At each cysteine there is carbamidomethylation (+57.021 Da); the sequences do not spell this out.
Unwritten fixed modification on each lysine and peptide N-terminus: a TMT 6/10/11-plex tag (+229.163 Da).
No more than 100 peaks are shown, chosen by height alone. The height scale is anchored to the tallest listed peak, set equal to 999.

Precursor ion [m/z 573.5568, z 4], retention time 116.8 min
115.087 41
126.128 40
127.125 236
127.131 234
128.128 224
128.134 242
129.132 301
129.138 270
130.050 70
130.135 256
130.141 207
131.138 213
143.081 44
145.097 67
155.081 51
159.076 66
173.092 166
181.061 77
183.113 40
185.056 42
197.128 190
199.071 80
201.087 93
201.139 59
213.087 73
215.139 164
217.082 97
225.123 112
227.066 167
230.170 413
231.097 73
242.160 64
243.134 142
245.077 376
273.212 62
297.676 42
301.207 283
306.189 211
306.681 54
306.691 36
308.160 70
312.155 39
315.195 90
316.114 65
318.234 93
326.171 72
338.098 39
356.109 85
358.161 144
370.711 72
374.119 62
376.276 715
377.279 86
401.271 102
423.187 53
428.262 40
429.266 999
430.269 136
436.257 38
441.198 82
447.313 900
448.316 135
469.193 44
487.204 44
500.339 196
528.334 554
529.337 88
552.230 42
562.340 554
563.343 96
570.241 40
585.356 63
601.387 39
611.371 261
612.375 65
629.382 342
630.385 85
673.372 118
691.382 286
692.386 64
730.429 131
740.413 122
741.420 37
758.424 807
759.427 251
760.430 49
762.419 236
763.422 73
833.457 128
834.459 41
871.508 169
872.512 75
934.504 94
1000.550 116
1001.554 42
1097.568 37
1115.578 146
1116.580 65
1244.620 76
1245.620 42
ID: AQVTELEDELTAAEDAK
ID confidence: 0.99
Runners-up: nothing close
Chemical formula: C92[13C]8H165N21[15N]2O37
Theoretical neutral mass: 2290.1946 Da
Explained intensity: 89%
Bonds covered: 16 of 16
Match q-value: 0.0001
Taxon: Homo sapiens
Observed mass: 2290.198 Da
Peak assignments:
int. AA-CO: 115.087
reporter ion: 126.128
reporter ion: 127.125
reporter ion: 127.131
reporter ion: 128.128
reporter ion: 128.134
reporter ion: 129.132
reporter ion: 129.138
reporter ion: 130.135
reporter ion: 130.141
reporter ion: 131.138
int. AA: 143.081
int. TA-CO: 145.097
int. TA-H2O: 155.081
int. TA: 173.092
int. LT-H2O: 197.128
int. AE: 201.087
int. TE-H2O: 213.087
int. LT: 215.139
int. ED-CO: 217.082
int. EL-H2O: 225.123
int. ED-H2O: 227.066
cleaved tag: 230.170
int. TE: 231.097
int. EL: 243.134
int. ED: 245.077
a1: 273.212
b1: 301.207
int. AED: 316.114
int. EDE-H2O: 356.109
int. LED: 358.161
int. EDE: 374.119
y1: 376.276
y1 iso1: 377.279
a2: 401.271
b2: 429.266
b2 iso1: 430.269
y2: 447.313
y2 iso1: 448.316
int. ELED: 487.204
a3: 500.339
b3: 528.334
b3 iso1: 529.337
y3: 562.340
y3 iso1: 563.343
a4: 601.387
b4-H2O: 611.371
b4-H2O iso1: 612.375
b4: 629.382
b4 iso1: 630.385
y4-H2O: 673.372
y4: 691.382
y4 iso1: 692.386
a5: 730.429
b5-H2O: 740.413
b5-H2O iso1: 741.420
b5: 758.424
b5 iso1: 759.427
b5 iso2: 760.430
y5: 762.419
y5 iso1: 763.422
y6: 833.457
y6 iso1: 834.459
b6: 871.508
b6 iso1: 872.512
y7: 934.504
b7: 1000.550
b7 iso1: 1001.554
b8-H2O: 1097.568
b8: 1115.578
b8 iso1: 1116.580
b9: 1244.620
b9 iso1: 1245.620

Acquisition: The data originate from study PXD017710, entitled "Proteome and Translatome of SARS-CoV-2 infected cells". Taxonomy: Homo sapiens. Experimental condition: run type: fraction series; material: cells; fraction: 1. Digest: trypsin. Fragmentation was carried out by HCD, with Q Exactive HF as the instrument.